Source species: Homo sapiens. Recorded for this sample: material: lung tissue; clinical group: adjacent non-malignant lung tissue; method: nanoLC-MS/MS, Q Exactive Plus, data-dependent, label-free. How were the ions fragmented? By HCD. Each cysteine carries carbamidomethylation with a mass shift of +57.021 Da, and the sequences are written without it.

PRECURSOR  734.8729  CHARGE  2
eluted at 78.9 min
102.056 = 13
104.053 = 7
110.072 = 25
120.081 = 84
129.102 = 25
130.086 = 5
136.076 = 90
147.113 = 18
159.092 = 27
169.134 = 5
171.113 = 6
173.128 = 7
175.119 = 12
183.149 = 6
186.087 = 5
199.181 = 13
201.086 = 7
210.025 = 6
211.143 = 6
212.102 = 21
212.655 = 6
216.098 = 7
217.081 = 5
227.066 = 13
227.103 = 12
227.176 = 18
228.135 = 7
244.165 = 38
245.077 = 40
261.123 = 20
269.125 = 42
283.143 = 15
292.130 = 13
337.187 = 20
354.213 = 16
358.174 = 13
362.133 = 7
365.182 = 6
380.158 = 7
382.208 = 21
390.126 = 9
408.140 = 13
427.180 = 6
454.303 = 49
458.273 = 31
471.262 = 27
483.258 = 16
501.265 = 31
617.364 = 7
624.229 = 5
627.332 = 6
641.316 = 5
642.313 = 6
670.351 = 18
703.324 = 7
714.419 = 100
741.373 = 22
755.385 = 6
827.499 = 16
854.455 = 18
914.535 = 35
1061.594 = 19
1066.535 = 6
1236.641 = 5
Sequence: EDYFSIPYPLPK (near certain)
Molecular formula: C72H101N13O20
Monoisotopic mass: 1467.7286 Da
Share of listed intensity explained: 57%
From protein: Endoplasmic reticulum aminopeptidase 1 (ERAP1, Q9NZ08)
Location: 294-305
Observed mass: 1467.731 Da
Explained peaks: a1 at 102.056, immonium F at 120.081, y1-H2O at 129.102, y1-NH3 at 130.086, immonium Y at 136.076, y1 at 147.113, IP-CO internal at 183.149, IP internal at 211.143, a2 at 217.081, b2-H2O at 227.066, y2 at 244.165, b2 at 245.077, PY internal at 261.123, PYP internal at 358.174, b3-H2O at 390.126, b3 at 408.140, y4 at 454.303, IPYP internal at 471.262, y5 at 617.364, b5-H2O at 624.229, y11++ at 670.351, y6 at 714.419, y7 at 827.499, y8 at 914.535, y9 at 1061.594